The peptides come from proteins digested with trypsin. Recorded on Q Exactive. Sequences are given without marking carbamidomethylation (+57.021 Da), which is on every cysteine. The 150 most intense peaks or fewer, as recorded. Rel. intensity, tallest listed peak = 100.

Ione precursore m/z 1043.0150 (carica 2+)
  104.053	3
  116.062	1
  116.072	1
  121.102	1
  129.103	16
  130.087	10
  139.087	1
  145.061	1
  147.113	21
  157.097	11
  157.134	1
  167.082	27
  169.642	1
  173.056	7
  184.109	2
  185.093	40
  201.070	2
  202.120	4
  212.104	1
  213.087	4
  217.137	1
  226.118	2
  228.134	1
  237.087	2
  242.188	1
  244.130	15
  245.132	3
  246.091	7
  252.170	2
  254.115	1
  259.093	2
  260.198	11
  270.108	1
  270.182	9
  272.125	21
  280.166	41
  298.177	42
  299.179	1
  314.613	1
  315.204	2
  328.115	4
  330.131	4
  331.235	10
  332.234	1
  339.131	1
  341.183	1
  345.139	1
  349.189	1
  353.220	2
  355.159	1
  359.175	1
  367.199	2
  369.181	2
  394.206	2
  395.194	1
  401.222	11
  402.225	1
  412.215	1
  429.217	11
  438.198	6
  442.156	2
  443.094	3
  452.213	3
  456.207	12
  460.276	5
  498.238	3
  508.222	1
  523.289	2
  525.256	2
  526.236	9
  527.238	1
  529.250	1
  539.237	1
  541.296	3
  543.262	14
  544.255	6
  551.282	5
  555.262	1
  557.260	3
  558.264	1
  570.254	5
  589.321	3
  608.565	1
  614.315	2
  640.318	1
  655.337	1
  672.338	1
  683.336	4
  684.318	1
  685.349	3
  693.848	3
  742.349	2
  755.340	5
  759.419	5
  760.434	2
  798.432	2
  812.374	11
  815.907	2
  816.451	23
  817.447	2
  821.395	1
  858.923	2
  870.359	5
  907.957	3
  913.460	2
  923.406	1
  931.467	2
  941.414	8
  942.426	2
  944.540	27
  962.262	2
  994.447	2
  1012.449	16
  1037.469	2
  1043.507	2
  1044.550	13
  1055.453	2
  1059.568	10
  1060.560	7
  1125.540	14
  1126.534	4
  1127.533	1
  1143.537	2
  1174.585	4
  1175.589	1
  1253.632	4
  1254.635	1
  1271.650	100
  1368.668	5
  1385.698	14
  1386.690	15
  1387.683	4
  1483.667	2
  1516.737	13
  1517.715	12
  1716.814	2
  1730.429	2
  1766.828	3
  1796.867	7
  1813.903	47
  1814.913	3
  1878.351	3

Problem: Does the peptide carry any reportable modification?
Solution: No reportable modification.

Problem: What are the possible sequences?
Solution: DGVPSIMNPDDKGGLEEALK - 0.99

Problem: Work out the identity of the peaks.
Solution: y1 at 147.113, y2 at 260.198, y3 at 331.235, y4 at 460.276, y5 at 589.321, y7 at 759.419, y8 at 816.451, y9 at 944.540, y10 at 1059.568, y11 at 1174.585, y12 at 1271.650, y13 at 1385.698, y14 at 1516.737, y16²⁺ at 858.923, y17 at 1813.903, b2 at 173.056, b3 at 272.125, b4 at 369.181, b5 at 456.207, y1-H2O at 129.103, y1-NH3 at 130.087, y2-H2O at 242.188, y8-H2O at 798.432, y12-H2O at 1253.632, y13-NH3 at 1368.668, y17-NH3 at 1796.867, b3-H2O at 254.115, b5-H2O at 438.198, b6-H2O at 551.282, a2 at 145.061, a3 at 244.130, a4 at 341.183, GV internal at 157.097, PS-H2O internal at 167.082, NP-CO internal at 184.109, PS internal at 185.093, NP internal at 212.104, PD internal at 213.087, IM-CO internal at 217.137, GGL internal at 228.134, IM internal at 245.132, MN internal at 246.091, EE internal at 259.093, PSI-H2O internal at 280.166, PSI internal at 298.177, PDD internal at 328.115, EEA internal at 330.131, IMN internal at 359.175, PSIM internal at 429.217, NPDD internal at 442.156, PSIMN internal at 543.262, PDDKGG internal at 570.254, PSIMNP internal at 640.318, immonium M at 104.053, PSI internal 13C at 299.179, y11 13C at 1175.589, y12-H2O 13C at 1254.635, y17 13C at 1814.913

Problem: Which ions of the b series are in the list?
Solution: b2, b3, b4 and b5.